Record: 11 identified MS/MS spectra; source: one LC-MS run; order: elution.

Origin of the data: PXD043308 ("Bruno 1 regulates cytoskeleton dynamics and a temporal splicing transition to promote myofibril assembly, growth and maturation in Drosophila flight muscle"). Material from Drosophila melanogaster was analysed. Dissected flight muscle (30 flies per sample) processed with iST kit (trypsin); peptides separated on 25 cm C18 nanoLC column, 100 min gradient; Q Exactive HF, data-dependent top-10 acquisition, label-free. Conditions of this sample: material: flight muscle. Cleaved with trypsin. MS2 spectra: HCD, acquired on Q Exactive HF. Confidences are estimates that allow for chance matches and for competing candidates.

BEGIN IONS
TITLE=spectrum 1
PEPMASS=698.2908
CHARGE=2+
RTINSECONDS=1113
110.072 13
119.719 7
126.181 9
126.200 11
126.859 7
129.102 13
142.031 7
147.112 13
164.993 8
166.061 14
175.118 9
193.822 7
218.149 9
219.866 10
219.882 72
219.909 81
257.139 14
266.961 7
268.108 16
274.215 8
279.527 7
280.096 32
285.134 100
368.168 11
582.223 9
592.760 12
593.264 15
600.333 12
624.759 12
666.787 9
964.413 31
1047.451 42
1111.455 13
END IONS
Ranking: {"FHM[Oxidation]GNC[Carbamidomethyl]AENTAK": "fairly confident"}
Theoretical neutral mass: 1394.5707 Da | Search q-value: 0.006 | From protein: Acetyl-CoA acetyltransferase 1, isoform A (Acat1, Q9W3N9) | Species: Drosophila melanogaster | Order not fixed by the main ion series: G4-T10
Identified fragments: 285.134 is b2 | 1047.451 is y10-64 | 964.413 is y9 | 593.264 is y11-64^2 iso1 | 257.139 is a2 | 129.102 is y1-18 | 1111.455 is y10 | 147.112 is y1 | 110.072 is H immonium | 592.760 is y11-64^2 | 624.759 is y11^2 | 368.168 is b3-64 | 218.149 is y2

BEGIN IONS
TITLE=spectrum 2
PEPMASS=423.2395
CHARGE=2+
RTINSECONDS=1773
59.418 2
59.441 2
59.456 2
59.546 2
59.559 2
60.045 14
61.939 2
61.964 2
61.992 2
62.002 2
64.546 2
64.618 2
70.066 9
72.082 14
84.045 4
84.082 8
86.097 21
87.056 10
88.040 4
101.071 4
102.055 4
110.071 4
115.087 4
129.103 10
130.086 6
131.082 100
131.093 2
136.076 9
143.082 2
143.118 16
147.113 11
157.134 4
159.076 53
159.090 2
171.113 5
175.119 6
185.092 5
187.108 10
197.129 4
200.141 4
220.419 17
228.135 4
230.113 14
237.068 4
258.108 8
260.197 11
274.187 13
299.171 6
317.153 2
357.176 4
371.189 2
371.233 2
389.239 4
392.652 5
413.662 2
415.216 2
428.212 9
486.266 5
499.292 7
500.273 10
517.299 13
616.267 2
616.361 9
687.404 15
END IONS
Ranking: {"SAAVQELK": "confident"}
Theoretical neutral mass: 844.4654 Da | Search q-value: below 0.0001 | Order not fixed by the main ion series: S1-A2
Identified fragments: 131.082 is a2 | 159.076 is b2 | 86.097 is L/I immonium | 143.118 is int AV-28 | 687.404 is y6 | 72.082 is V immonium | 60.045 is a1 | 230.113 is b3 | 517.299 is y4 | 147.113 is y1 | 260.197 is y2 | 500.273 is y4-17 | 129.103 is y1-18 | 428.212 is int AVQE | 616.361 is y5 | 258.108 is int QE | 84.082 is K-17 immonium | 499.292 is y4-18 | 130.086 is y1-17 | 299.171 is int AVQ | 171.113 is int AV | 389.239 is y3 | 228.135 is int VQ | 357.176 is int VQE | 101.071 is Q immonium | 115.087 is int AA-28 | 84.045 is E-18 immonium | 102.055 is E immonium | 200.141 is int VQ-28 | 371.233 is y3-18 | 143.082 is int AA

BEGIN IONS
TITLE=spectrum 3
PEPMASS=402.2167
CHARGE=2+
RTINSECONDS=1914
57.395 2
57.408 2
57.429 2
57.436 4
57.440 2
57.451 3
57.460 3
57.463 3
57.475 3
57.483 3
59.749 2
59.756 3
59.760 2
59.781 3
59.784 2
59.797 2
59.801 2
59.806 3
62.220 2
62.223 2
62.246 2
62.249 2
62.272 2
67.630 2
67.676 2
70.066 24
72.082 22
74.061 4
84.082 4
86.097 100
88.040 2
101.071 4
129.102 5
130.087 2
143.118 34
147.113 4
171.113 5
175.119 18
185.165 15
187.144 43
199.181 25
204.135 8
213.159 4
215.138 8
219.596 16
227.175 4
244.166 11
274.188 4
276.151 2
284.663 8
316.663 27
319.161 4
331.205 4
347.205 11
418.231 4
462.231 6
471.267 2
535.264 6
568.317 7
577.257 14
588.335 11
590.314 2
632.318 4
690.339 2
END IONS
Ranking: {"LLDDTAR": "confident"}
Theoretical neutral mass: 802.4185 Da | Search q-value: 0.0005 | From protein: Lamin Dm0 (Lam, P08928) | Species: Drosophila melanogaster | Order not fixed by the main ion series: T5-A6
Identified fragments: 86.097 is L/I immonium | 199.181 is a2 | 175.119 is y1 | 577.257 is y5 | 347.205 is y3 | 462.231 is y4 | 227.175 is b2 | 74.061 is T immonium | 690.339 is y6 | 88.040 is D immonium

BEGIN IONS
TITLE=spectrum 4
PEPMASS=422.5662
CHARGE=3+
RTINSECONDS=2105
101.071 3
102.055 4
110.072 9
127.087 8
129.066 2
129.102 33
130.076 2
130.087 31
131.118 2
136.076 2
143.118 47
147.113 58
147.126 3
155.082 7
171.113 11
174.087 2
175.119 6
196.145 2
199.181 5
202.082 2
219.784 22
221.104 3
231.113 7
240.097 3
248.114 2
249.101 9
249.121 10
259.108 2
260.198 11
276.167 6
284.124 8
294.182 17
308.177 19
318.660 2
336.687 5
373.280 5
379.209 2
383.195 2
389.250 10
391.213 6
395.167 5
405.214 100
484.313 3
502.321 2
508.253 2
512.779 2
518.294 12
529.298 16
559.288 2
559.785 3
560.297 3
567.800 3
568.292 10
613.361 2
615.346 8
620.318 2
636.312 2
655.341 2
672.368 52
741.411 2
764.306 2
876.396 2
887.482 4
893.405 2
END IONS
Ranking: {"LQHEQQELLK": "confident"}
Theoretical neutral mass: 1264.6776 Da | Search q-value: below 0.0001 | From protein: Protein Obscurin (Obsc, A8DYP0) | Species: Drosophila melanogaster | Order not fixed by the main ion series: L1-Q2
Identified fragments: 147.113 is y1 | 129.102 is y1-18 | 130.087 is y1-17 | 260.198 is y2 | 568.292 is y9-17^2 | 110.072 is H immonium | 373.280 is y3 | 395.167 is int QHE | 102.055 is E immonium | 887.482 is y7 | 567.800 is y9-18^2 | 560.297 is b9^2 | 101.071 is Q immonium | 484.313 is y4-18 | 613.361 is y5-17 | 636.312 is b5 | 502.321 is y4 | 512.779 is y8^2 | 876.396 is b7-17 | 741.411 is y6-17 | 508.253 is b4 | 318.660 is b5^2 | 893.405 is b7 | 379.209 is b3
Further peaks fit a co-eluting peptide: AVGPEITR, charge 2, m/z 421.74; its peaks: 171.113 is b2 | 175.119 is y1 | 276.167 is y2 | 389.250 is y3 | 518.294 is y4 | 615.346 is y5 | 672.368 is y6

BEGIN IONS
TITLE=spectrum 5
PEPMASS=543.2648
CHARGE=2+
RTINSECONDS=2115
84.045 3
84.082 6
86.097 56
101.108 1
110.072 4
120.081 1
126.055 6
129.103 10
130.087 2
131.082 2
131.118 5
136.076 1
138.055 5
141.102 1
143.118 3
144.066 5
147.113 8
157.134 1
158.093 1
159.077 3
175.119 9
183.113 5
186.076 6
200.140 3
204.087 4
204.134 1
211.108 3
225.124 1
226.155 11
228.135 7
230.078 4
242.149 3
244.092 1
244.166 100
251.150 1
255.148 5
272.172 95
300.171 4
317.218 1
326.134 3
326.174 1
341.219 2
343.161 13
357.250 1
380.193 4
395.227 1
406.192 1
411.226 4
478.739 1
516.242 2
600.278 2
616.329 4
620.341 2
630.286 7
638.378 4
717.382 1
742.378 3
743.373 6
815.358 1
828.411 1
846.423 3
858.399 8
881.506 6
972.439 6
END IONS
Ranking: {"INDLNEDPR": "confident"}
Theoretical neutral mass: 1084.5149 Da | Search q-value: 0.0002 | Order not fixed by the main ion series: E6-D7
Identified fragments: 272.172 is y2 | 86.097 is L/I immonium | 343.161 is b3 | 175.119 is y1 | 858.399 is y7 | 630.286 is y5 | 228.135 is b2 | 743.373 is y6 | 972.439 is y8 | 255.148 is y2-17 | 230.078 is int ND | 211.108 is b2-17 | 84.045 is E-18 immonium | 200.140 is a2 | 326.134 is b3-17 | 516.242 is y4 | 244.092 is int NE | 158.093 is y1-17

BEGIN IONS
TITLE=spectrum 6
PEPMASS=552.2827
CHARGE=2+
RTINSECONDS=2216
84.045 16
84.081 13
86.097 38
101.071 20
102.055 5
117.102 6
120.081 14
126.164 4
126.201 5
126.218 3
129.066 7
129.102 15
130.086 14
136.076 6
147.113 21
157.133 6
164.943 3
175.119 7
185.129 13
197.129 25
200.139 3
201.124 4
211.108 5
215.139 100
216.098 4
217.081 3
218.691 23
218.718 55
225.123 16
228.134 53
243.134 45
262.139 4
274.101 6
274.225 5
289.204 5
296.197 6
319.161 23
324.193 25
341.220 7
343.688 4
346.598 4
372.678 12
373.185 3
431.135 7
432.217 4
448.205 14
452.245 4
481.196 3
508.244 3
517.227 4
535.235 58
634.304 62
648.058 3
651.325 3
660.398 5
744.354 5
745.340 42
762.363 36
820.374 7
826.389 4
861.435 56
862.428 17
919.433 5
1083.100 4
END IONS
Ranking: {"EIVQVSEGDK": "confident"}
Theoretical neutral mass: 1102.5506 Da | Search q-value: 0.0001 | Order not fixed by the main ion series: E1-I2
Identified fragments: 215.139 is a2 | 634.304 is y6 | 535.235 is y5 | 861.435 is y8 | 228.134 is int VQ | 243.134 is b2 | 745.340 is y7-17 | 86.097 is L/I immonium | 762.363 is y7 | 324.193 is b3-18 | 319.161 is y3 | 147.113 is y1 | 101.071 is Q immonium | 84.045 is E-18 immonium | 225.123 is b2-18 | 129.102 is y1-18 | 130.086 is y1-17 | 448.205 is y4 | 84.081 is K-17 immonium | 372.678 is y7-18^2 | 341.220 is int IVQ | 274.101 is int SEG | 744.354 is y7-18 | 102.055 is a1 | 262.139 is y2 | 452.245 is b4-18 | 517.227 is y5-18 | 200.139 is int VQ-28 | 217.081 is int SE

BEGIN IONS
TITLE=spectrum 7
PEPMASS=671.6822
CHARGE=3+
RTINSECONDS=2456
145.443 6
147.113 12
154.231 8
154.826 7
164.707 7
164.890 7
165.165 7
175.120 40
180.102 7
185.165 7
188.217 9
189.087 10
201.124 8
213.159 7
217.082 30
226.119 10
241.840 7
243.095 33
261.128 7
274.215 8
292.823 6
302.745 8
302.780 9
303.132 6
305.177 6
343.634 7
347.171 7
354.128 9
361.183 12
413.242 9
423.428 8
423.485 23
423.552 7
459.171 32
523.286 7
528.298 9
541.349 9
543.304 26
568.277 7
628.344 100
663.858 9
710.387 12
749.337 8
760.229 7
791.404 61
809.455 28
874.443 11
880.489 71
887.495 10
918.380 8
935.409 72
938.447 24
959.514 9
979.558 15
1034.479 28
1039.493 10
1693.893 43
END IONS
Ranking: {"KPEVAAGGVAVVGENENSGTK": "fairly confident"}
Theoretical neutral mass: 2012.0174 Da | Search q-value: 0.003 | Order not fixed by the main ion series: K1-G8, G13-E14, N15-T20
Identified fragments: 935.409 is y9 | 880.489 is b10 | 809.455 is b9 | 1034.479 is y10 | 979.558 is b11 | 710.387 is b8 | 147.113 is y1 | 874.443 is b19-18^2 | 918.380 is y9-17 | 749.337 is y7

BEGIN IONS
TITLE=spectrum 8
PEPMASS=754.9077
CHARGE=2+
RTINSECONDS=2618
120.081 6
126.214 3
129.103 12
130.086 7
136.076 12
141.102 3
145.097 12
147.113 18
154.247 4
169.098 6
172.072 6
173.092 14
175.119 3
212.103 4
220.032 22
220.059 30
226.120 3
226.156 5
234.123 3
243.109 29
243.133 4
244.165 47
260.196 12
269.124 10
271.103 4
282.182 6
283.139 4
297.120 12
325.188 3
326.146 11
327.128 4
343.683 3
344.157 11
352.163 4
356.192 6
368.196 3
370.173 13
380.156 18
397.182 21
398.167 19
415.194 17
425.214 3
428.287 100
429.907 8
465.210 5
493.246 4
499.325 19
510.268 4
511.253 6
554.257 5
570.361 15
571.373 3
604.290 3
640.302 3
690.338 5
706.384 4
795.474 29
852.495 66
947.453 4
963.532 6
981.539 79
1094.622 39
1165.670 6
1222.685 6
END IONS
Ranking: {"TANGAIEGPQAAPAIK": "confident"}
Theoretical neutral mass: 1507.7995 Da | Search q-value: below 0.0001 | From protein: LP05054p (Dmel\CG3702, Q9VQX6) | Species: Drosophila melanogaster | Order not fixed by the main ion series: T1-A2, P9-Q10, P13-A14
Identified fragments: 428.287 is y4 | 981.539 is y10 | 852.495 is y9 | 1094.622 is y11 | 795.474 is y8 | 243.109 is int ANG | 397.182 is b5-18 | 398.167 is b5-17 | 499.325 is y5 | 147.113 is y1 | 415.194 is b5 | 570.361 is y6 | 173.092 is b2 | 145.097 is a2 | 129.103 is y1-18 | 260.196 is y2 | 326.146 is b4-18 | 344.157 is b4 | 269.124 is b3-18 | 130.086 is y1-17 | 169.098 is int AP | 963.532 is y10-18 | 1222.685 is y13 | 356.192 is int NGAI | 1165.670 is y12 | 282.182 is int PAI | 172.072 is int NG | 511.253 is b6-17 | 243.133 is int IE | 283.139 is int GPQ | 327.128 is b4-17 | 510.268 is b6-18 | 226.120 is int PQ | 141.102 is int AP-28 | 368.196 is int PQAA

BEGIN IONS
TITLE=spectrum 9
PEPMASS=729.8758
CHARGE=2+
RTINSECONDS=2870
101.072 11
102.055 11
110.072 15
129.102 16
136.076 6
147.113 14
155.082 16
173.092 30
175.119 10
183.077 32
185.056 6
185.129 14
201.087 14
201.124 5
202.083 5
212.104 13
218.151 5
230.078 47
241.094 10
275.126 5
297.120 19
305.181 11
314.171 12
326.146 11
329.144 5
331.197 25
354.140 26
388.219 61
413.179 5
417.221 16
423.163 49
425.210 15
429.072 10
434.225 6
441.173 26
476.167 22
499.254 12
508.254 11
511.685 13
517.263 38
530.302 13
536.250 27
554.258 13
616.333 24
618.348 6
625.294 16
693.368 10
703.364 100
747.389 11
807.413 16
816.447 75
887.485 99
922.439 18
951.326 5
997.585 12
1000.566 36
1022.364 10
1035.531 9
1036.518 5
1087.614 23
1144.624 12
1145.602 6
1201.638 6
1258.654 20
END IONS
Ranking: {"EAGGGSLAISVEGPSK": "confident"}
Theoretical neutral mass: 1457.7362 Da | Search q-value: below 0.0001 | Order not fixed by the main ion series: E1-A2, G5-S6, P14-S15
Identified fragments: 703.364 is y7 | 887.485 is y9 | 816.447 is y8 | 388.219 is y4 | 517.263 is y5 | 1000.566 is y10 | 183.077 is b2-18 | 173.092 is a2 | 441.173 is b6-18 | 354.140 is b5-18 | 331.197 is y3 | 616.333 is y6 | 1258.654 is y14 | 297.120 is b4-18 | 155.082 is int GP | 625.294 is b8-18 | 129.102 is y1-18 | 201.087 is b2 | 147.113 is y1 | 185.129 is int LA | 554.258 is b7-18 | 314.171 is y3-17 | 499.254 is y5-18 | 1144.624 is y12 | 102.055 is a1 | 1201.638 is y13 | 201.124 is int SL | 202.083 is int GGS
Further peaks fit a co-eluting peptide: DNVTWHHSESM[Oxidation]VEAIESAK, charge 3, m/z 729.33; its peaks: 218.151 is y2 | 230.078 is b2 | 305.181 is y3 | 329.144 is b3 | 434.225 is y4 | 618.348 is y6 | 747.389 is y7

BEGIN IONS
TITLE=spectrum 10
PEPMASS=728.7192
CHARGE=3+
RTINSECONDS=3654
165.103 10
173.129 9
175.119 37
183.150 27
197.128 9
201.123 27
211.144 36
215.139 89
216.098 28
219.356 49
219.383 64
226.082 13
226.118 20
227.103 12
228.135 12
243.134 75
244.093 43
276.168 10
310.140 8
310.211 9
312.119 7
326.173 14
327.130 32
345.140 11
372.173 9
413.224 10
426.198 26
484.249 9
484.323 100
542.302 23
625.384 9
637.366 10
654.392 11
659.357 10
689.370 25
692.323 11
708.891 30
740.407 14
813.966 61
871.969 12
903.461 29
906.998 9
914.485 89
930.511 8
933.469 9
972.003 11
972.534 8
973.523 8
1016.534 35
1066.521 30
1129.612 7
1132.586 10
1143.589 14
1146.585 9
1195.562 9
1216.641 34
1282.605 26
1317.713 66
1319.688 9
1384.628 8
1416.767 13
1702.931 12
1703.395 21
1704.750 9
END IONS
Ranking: {"LEEADPLVTSLSSDKDPVLR": "confident"}
Theoretical neutral mass: 2183.1321 Da | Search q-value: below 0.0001 | From protein: 26S proteasome non-ATPase regulatory subunit 1 (Rpn2, Q9V3P6) | Species: Drosophila melanogaster | Order not fixed by the main ion series: L1-E2, A4-D5, P6-L7, S12-D16, P17-L19
Identified fragments: 484.323 is y4 | 215.139 is a2 | 243.134 is b2 | 1317.713 is y12 | 813.966 is y15^2 | 175.119 is y1 | 1016.534 is y9 | 1216.641 is y11 | 708.891 is y13^2 | 326.173 is int DPL | 1416.767 is y13 | 413.224 is y7-17^2 | 659.357 is y12^2 | 906.998 is y17^2 | 310.211 is int PLV | 372.173 is b3 | 1129.612 is y10

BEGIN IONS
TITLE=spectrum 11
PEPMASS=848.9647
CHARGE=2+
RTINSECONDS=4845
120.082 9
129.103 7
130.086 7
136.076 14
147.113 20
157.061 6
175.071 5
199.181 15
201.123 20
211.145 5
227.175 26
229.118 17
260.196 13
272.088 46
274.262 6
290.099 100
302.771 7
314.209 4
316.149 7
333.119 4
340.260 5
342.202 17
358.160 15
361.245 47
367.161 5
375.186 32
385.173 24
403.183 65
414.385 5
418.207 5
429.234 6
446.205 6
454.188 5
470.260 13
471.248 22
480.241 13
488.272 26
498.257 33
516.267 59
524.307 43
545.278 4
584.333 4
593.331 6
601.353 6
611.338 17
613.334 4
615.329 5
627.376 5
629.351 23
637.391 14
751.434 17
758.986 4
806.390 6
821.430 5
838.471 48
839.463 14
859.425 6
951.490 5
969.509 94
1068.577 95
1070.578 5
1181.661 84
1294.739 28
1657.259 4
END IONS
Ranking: {"SSDLLLVMSNLYTLK": "confident"}
Theoretical neutral mass: 1695.9117 Da | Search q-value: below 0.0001 | Order not fixed by the main ion series: none
Identified fragments: 290.099 is b3 | 1068.577 is y9 | 969.509 is y8 | 1181.661 is y10 | 403.183 is b4 | 516.267 is b5 | 838.471 is y7 | 361.245 is y3 | 272.088 is b3-18 | 524.307 is y4 | 498.257 is b5-18 | 375.186 is a4 | 1294.739 is y11 | 488.272 is a5 | 227.175 is int LL | 385.173 is b4-18 | 629.351 is b6 | 147.113 is y1 | 201.123 is int DL-28 | 751.434 is y6 | 611.338 is b6-18 | 342.202 is int DLL | 229.118 is int DL | 199.181 is int LL-28 | 637.391 is y5 | 136.076 is Y immonium | 260.196 is y2 | 130.086 is y1-17 | 129.103 is y1-18 | 316.149 is int SDL | 446.205 is int MSNL | 157.061 is b2-18 | 429.234 is int SDLL | 601.353 is a6 | 951.490 is y8-18 | 175.071 is b2 | 340.260 is int LLL